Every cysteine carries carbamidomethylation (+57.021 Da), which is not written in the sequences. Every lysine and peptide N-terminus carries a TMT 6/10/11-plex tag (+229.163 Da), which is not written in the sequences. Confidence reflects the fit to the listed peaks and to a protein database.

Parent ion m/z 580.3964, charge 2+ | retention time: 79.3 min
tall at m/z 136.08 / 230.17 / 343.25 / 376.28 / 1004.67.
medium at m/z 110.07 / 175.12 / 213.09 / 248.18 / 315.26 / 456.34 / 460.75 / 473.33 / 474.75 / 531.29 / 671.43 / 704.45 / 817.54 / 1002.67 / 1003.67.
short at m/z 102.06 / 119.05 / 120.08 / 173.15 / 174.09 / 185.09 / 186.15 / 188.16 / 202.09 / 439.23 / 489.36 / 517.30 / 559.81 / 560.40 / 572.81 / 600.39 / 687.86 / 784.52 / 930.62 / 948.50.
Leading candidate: LLGSALK, 0.98
Precursor error: +3.5 ppm
From protein: Lipopolysaccharide-binding protein (LBP, Q2TBI0)
Location: 88-94
Organism: Bos taurus
Order not fixed by the main ion series: G3-S4
Fragment ions: {"230.17": "whole tag", "343.25": "b1", "376.28": "y1", "704.45": "y5", "817.54": "y6", "315.26": "a1", "456.34": "b2", "671.43": "b5", "489.36": "y2", "600.39": "b4", "560.40": "y3", "784.52": "b6"}

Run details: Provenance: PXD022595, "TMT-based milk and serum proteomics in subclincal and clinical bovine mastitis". This one is from Bos taurus. Sample details: material: serum. Digestion enzyme: trypsin. MS used: Q Exactive.